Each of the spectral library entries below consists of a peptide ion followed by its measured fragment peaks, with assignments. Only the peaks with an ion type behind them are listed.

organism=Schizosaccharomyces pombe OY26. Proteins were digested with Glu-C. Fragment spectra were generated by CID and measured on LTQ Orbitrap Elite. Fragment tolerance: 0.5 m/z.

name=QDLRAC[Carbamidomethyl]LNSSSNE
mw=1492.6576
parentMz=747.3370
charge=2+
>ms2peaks
> 261.91, 17 y2
> 436.09, 17 y4
> 496.17, 21 b4-NH3
> 513.18, 24 b4
> 567.20, 20 b5-NH3
> 584.23, 28 b5
> 616.87, 21 b11^2 or y11-H2O^2
> 637.24, 28 y6
> 839.30, 15 b7-H2O
> 840.31, 66 b7-NH3
> 841.34, 33 b7-NH3 M+1
> 857.32, 100 b7
> 858.49, 32 b7 M+1
> 954.36, 54 b8-NH3
> 955.41, 33 b8-NH3 M+1
> 971.37, 90 b8
> 972.50, 43 b8 M+1
> 1041.48, 19 b9-NH3
> 1058.43, 62 b9
> 1059.37, 28 b9 M+1
> 1128.47, 26 b10-NH3
> 1145.50, 50 b10
> 1146.59, 22 b10 M+1
> 1215.46, 21 b11-NH3
> 1232.51, 34 b11
> 1233.67, 31 b11 M+1
> 1250.52, 16 y11
Certainty: near certain, 99%

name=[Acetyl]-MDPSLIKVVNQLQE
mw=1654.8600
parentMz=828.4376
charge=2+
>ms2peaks
> 276.07, 6 y2
> 389.24, 7 y3
> 517.41, 6 y4
> 568.41, 18 b5-H2O
> 569.37, 6 b5-H2O M+1
> 586.43, 11 b5
> 587.46, 3 b5 M+1
> 631.33, 40 y5
> 632.33, 3 y5 M+1
> 634.42, 29 b11^2
> 684.45, 12 y12^2
> 691.00, 22 b12^2
> 699.34, 27 b6
> 700.49, 4 b6 M+1
> 730.36, 8 y6
> 755.06, 13 b13^2
> 908.59, 2 b8-H2O
> 926.71, 18 b8
> 927.74, 4 b8 M+1
> 940.63, 3 y8-NH3
> 957.56, 19 y8
> 958.58, 4 y8 M+1
> 1025.65, 100 b9
> 1026.62, 24 b9 M+1
> 1070.67, 10 y9
> 1071.52, 4 y9 M+1
> 1139.68, 13 b10
> 1140.86, 3 b10 M+1
> 1250.76, 3 b11-NH3
> 1267.73, 23 b11
> 1380.83, 26 b12
Certainty: near certain, 99%

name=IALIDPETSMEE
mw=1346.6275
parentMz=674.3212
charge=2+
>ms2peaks
> 259.12, 20 y2-H2O
> 277.06, 13 y2
> 298.21, 28 b3
> 383.31, 13 a4
> 408.22, 6 y3
> 411.40, 26 b4
> 495.26, 24 y4
> 498.47, 9 a5
> 526.40, 71 b5
> 527.37, 7 b5 M+1
> 596.33, 28 y5
> 752.57, 38 b7
> 753.59, 10 b7 M+1
> 804.38, 16 y7-H2O
> 822.41, 95 y7
> 823.41, 12 y7 M+1
> 853.60, 46 b8
> 854.55, 6 b8 M+1
> 919.36, 14 y8-H2O
> 922.67, 8 b9-H2O
> 937.47, 100 y8
> 938.40, 13 y8 M+1
> 940.57, 18 b9
> 1050.51, 9 y9
> 1053.53, 11 b10-H2O
> 1071.63, 53 b10
> 1072.81, 5 b10 M+1
> 1200.66, 71 b11
> 1201.66, 11 b11 M+1
Certainty: near certain, 99%

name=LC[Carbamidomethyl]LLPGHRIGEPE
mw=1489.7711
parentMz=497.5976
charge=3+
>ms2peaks
> 245.07, 26 y2
> 274.12, 16 b2
> 387.24, 11 b3
> 388.21, 3 b3 M+1
> 419.43, 7 y7^2
> 448.76, 11 b12^3
> 500.36, 2 b4
> 553.16, 28 y10^2
> 609.74, 100 y11^2
> 624.25, 52 b11^2
> 689.74, 50 y12^2
> 700.42, 5 y6
> 701.33, 2 y6 M+1
> 991.56, 8 y9
> 992.58, 3 y9 M+1
Certainty: near certain, 99%